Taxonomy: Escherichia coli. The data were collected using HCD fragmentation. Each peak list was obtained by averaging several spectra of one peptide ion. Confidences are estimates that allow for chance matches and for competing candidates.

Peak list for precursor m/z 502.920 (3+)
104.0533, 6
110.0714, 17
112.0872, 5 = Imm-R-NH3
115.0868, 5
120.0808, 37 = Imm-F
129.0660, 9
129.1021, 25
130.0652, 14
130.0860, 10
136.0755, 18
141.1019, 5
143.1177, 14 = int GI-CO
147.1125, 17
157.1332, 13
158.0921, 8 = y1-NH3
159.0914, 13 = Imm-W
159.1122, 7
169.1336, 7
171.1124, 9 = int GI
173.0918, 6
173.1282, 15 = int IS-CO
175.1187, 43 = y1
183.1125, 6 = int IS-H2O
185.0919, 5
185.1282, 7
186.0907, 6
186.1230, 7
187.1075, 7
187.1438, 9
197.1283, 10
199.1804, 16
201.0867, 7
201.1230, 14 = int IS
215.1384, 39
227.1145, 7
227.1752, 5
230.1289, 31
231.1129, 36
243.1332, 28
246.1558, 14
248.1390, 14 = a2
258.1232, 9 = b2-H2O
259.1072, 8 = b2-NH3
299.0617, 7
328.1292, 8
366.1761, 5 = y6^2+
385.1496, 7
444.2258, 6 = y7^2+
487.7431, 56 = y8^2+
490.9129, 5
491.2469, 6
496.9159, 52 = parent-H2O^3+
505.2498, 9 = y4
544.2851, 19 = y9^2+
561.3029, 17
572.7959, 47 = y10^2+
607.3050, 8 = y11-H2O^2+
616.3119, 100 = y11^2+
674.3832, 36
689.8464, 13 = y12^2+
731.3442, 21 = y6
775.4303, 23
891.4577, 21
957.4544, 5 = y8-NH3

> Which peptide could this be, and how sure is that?
QFSGISRPESWGR [firm]

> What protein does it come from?
Phosphoglycerol transferase I (mdoB, P39401), residues 642 to 654.

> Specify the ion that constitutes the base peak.
The signal at m/z 616.3119 is annotated y11^2+: the last 11 residues (SGISRPESWGR), charge 2+.

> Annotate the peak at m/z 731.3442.
Ion y6 is the peak at m/z 731.3442: the last 6 residues (PESWGR), charge 1+.